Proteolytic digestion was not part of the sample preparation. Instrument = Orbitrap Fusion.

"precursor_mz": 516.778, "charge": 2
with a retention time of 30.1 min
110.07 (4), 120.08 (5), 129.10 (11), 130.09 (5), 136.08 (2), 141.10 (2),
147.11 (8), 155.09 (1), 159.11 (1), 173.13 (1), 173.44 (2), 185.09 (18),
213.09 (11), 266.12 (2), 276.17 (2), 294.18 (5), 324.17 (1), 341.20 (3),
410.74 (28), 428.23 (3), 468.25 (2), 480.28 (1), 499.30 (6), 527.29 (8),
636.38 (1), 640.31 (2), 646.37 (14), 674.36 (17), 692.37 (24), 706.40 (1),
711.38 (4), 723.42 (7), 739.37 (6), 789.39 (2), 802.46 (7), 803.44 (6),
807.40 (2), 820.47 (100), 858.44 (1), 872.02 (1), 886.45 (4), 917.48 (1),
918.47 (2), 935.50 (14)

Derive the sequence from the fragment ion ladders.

Neutral precursor mass: 1031.541 Da, from m/z 516.778 at charge 2+.

Reading from the C-terminal end, the y series starts at water plus a proton (19.018):
y1 147.11: +128.09 = K
y2 294.18: +147.07 = F
y4 480.28: +186.10 = a gap, perhaps S + V
y5 636.38: +156.10 = R
y6 723.42: +87.04 = S
y7 820.47: +97.05 = P
y8 935.50: +115.03 = D
Beyond the last y ion, up to the whole peptide (MH+): 97.05 = P

b series, read from the N-terminus, beginning at a proton (1.007):
b2 213.09: +212.08 = a gap, perhaps D + P
b? 640.31: +427.22 = unidentified residues
b? 739.37: +99.06 = V
b? 886.45: +147.08 = F
The whole peptide (MH+ - H2O) lies 128.09 above the last b ion, matching K

Joining the ladders at b 640.31 and y 480.28: 87.03 = S

The sequence assigned to this spectrum is PDPSRSVFK, and its computed mass is 1031.540 Da.

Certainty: 99%
Explained peaks: 147.11 -> y_1+ | 294.18 -> y_2+ | 480.28 -> y_4+ | 636.38 -> y_5+ | 723.42 -> y_6+ | 820.47 -> y_7+ | 410.74 -> y_7++ | 935.50 -> y_8+ | 468.25 -> y_8++ | 213.09 -> b_2+ | 640.31 -> b_6+ | 739.37 -> b_7+ | 886.45 -> b_8+ | 129.10 -> y_1-H2O+ | 130.09 -> y_1-NH3+ | 276.17 -> y_2-H2O+ | 706.40 -> y_6-NH3+ | 802.46 -> y_7-H2O+ | 803.44 -> y_7-NH3+ | 917.48 -> y_8-H2O+ | 918.47 -> y_8-NH3+ | 185.09 -> a_2+ | 711.38 -> a_7+ | 858.44 -> a_8+ | 341.20 -> int PSR | 428.23 -> int PSRS | 527.29 -> int PSRSV | 674.36 -> int PSRSVF | 120.08 -> F immonium